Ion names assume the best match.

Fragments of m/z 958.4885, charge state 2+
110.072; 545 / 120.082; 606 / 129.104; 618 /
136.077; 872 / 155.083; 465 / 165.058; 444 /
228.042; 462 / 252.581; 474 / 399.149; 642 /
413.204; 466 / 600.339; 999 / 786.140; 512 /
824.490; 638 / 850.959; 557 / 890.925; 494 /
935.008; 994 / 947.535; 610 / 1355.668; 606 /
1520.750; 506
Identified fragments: 600.339 (y5), 136.077 (Imm-Y), 129.104 (y1-18), 947.535 (y8), 120.082 (Imm-F), 110.072 (Imm-H), 155.083 (b2)
Interpretation: GPFIDYEFPHLPNELK (confidence 0.60)
Precursor neutral mass: 1914.962 Da

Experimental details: Organism: Saccharomyces cerevisiae. The protein sample was treated with trypsin for digestion. Fragmented by HCD.